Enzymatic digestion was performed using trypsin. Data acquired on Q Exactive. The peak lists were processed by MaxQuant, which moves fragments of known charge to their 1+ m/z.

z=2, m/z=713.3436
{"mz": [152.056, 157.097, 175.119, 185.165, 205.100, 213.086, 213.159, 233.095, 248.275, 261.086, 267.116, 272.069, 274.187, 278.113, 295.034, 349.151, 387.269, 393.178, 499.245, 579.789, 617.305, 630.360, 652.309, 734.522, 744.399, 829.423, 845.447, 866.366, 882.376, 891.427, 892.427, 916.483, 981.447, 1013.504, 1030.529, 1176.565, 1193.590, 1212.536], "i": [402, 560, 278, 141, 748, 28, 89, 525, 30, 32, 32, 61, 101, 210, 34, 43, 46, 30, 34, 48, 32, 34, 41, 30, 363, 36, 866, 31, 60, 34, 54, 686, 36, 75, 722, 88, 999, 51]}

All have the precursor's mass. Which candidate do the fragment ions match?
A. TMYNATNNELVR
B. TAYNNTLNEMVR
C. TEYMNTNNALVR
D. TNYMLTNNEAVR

Candidate A: TMYNATNNELVR. b and y ions matched: 10 for A, 3 for B, 3 for C and 3 for D.

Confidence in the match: near certain, 99%
Ion assignments:
175.119,y1
274.187,y2
387.269,y3
630.360,y5
744.399,y6
845.447,y7
916.483,y8
1030.529,y9
1193.590,y10
233.095,b2
1013.504,y9-NH3
1176.565,y10-NH3
205.100,a2
185.165,int(LV-CO)
213.159,int(LV)
278.113,int(YN)
349.151,int(YNA)